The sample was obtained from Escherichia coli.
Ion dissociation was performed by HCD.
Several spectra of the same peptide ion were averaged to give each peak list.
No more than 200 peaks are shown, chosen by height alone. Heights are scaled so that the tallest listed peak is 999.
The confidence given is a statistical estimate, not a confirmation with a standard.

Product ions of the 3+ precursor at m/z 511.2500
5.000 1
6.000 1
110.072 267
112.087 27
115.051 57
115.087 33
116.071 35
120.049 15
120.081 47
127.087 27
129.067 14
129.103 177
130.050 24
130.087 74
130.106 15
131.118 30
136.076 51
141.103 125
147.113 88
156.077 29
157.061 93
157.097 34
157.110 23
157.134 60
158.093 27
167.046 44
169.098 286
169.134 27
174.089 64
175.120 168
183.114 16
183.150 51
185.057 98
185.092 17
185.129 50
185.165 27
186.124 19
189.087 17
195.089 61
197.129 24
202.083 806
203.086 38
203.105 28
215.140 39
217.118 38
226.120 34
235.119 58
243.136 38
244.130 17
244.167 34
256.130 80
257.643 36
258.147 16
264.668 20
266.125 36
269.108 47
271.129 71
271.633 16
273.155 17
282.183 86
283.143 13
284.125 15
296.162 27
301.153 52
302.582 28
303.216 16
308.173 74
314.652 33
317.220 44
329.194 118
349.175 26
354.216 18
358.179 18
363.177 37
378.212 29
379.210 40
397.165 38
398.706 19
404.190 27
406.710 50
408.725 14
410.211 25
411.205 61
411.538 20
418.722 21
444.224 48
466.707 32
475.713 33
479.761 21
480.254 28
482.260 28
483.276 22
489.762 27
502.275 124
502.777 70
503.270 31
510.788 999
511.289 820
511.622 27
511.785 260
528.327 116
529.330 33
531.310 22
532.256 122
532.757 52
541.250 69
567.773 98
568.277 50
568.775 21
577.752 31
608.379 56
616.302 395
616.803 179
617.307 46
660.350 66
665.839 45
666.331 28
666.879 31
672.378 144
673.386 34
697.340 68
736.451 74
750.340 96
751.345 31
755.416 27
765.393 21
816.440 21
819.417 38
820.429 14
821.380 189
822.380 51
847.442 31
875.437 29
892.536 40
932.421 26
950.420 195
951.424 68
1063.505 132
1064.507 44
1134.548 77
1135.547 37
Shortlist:
1. SNVPALEAC[Cysteinyl]PQKR | 99%
Modifications: cysteinylation on C9; Calculated mass: 1530.7283 Da; Intensity explained: 44%; Backbone bonds with an ion: 10 of 12; From protein: Small ribosomal subunit protein uS12 (rpsL, P0A7S3); Residues whose order the peaks leave open: S1-N2, P10-Q11
Annotation:
| m/z | ion |
|---|---|
| 175.120 | y1 |
| 303.216 | y2 |
| 528.327 | y4 |
| 264.668 | y4(2+) |
| 750.340 | y5 |
| 821.380 | y6 |
| 950.420 | y7 |
| 475.713 | y7(2+) |
| 1063.505 | y8 |
| 532.256 | y8(2+) |
| 1134.548 | y9 |
| 567.773 | y9(2+) |
| 616.302 | y10(2+) |
| 411.205 | y10(3+) |
| 665.839 | y11(2+) |
| 444.224 | y11(3+) |
| 202.083 | b2 |
| 301.153 | b3 |
| 157.110 | y1-H2O |
| 158.093 | y1-NH3 |
| 932.421 | y7-H2O |
| 466.707 | y7-H2O(2+) |
| 185.057 | b2-NH3 |
| 283.143 | b3-H2O |
| 284.125 | b3-NH3 |
| 174.089 | a2 |
| 273.155 | a3 |
| 141.103 | internal PA-CO |
| 157.134 | internal AL-CO |
| 169.098 | internal PA |
| 169.134 | internal VP-CO |
| 185.129 | internal AL |
| 197.129 | internal VP |
| 215.140 | internal LE-CO |
| 226.120 | internal PQ |
| 243.136 | internal LE |
| 282.183 | internal PAL |
| 354.216 | internal PQK |
| 482.260 | internal PALEA |
| 112.087 | imm(R-NH3) |
| 203.086 | b2 iso1 |
| 411.538 | y10(3+) iso1 |
| 529.330 | y4 iso1 |
| 532.757 | y8(2+) iso1 |
| 568.277 | y9(2+) iso1 |
| 568.775 | y9(2+) iso2 |
| 616.803 | y10(2+) iso1 |
| 617.307 | y10(2+) iso2 |
| 666.331 | y11(2+) iso1 |
| 751.345 | y5 iso1 |
| 822.380 | y6 iso1 |
| 951.424 | y7 iso1 |
| 1064.507 | y8 iso1 |
| 1135.547 | y9 iso1 |